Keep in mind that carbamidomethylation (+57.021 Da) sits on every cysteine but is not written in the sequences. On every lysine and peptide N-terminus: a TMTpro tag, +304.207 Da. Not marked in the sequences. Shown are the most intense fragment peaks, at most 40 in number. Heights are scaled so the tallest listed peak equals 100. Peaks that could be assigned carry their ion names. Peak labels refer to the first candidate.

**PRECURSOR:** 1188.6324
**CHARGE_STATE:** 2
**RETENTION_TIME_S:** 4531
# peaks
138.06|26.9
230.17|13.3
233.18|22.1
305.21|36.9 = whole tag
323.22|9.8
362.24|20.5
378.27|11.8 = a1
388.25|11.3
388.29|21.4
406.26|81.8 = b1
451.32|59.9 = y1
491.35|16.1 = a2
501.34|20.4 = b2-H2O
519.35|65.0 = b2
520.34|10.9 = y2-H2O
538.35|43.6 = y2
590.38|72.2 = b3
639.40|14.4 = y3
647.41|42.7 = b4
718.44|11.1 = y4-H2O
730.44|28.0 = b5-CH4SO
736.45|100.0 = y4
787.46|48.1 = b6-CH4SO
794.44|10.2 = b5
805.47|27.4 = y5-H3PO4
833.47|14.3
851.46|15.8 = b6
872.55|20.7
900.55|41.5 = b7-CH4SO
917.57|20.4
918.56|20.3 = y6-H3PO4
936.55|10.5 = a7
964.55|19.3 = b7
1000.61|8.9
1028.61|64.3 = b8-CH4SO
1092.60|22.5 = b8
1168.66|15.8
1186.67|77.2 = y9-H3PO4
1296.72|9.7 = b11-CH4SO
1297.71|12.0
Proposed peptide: TLAGM(+15.99)GLQPGNIS(+79.97)PTSK (confidence 0.99)
Modified residues: oxidation on M5 and phosphorylation on S13
Calculated monoisotopic mass: 2375.2417 Da
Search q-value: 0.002
Precursor neutral mass: 2375.250 Da

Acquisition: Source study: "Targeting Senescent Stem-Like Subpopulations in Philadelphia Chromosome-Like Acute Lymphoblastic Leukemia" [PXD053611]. Taxonomy: Mus musculus. Sample conditions: run type: fraction series; material: leukemia cells from xenograft; health: CRLF2-rearranged Ph-like B-cell acute lymphoblastic leukemia; treatment: ruxolitinib in vivo; extract: TiO2 phosphopeptide enrichment; mixed channels: ruxolitinib 0, 3, 7, 28, 56 days in two xenograft models; fraction: 20. Enzymatic digestion was performed using trypsin. Instrument used: Q Exactive HF. Fragmentation used: HCD.